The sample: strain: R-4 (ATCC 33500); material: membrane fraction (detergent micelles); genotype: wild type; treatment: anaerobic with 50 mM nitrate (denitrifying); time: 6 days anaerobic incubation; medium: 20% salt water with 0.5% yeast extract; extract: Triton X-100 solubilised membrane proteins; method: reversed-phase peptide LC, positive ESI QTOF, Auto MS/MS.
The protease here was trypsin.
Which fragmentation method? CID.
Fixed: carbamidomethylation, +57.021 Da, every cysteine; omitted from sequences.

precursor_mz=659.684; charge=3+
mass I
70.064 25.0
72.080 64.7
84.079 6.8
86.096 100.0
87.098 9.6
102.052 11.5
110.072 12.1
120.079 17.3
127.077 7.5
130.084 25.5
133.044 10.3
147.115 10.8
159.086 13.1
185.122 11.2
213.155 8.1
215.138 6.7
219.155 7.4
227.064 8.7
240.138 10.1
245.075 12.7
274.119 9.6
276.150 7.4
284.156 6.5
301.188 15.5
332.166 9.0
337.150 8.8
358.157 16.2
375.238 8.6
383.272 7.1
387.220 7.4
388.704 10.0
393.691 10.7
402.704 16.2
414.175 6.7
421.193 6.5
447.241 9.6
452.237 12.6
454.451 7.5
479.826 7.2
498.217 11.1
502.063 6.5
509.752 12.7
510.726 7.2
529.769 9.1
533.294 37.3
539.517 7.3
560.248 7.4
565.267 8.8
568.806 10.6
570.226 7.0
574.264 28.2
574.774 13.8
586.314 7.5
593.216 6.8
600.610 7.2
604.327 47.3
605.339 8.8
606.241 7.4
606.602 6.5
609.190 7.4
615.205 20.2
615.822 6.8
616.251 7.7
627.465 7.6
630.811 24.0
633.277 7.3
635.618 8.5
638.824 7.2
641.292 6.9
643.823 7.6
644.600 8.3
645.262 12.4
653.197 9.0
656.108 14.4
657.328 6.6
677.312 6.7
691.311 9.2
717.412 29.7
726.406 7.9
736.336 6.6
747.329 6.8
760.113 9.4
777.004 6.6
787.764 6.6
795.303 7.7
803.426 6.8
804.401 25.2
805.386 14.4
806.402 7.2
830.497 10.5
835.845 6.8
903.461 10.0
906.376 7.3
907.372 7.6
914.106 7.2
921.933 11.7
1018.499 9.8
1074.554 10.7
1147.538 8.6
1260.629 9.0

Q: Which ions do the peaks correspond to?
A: y1 +K 147.115 | y2 +E 276.150 | y5 +GSI 533.294 | y6 +A 604.327 | y7 +L 717.412 | y8 +L 830.497 | y10 +DE 1074.554 | b6 691.311 | b7 +L 804.401 | b7^2 402.704 | b8 +V 903.461 | b8^2 452.237 | b9 +D 1018.499 | b9^2 509.752 | b10 +E 1147.538 | b10^2 574.264 | b11 +L 1260.629 | b11^2 630.811 | y6-18 586.314 | b6-18^2 337.150 | b7-18^2 393.691 | b10-18^2 565.267 | int DE-18 227.064 | int DE 245.075 | immonium V 72.080 | immonium K-17 84.079 | immonium L/I 86.096 | immonium F 120.079 | immonium L/I isotope 87.098

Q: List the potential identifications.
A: QRDFGSLVDELLAGSIEK (very high, 99%)

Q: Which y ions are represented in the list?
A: y1, y2, y5, y6, y7, y8 and y10.

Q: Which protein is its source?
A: ABC-type dipeptide/oligopeptide/nickel transport system, substrate binding protein (dppA, I3R7C1), residues 420 to 437.

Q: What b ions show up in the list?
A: b6, b7, b8, b9, b10 and b11.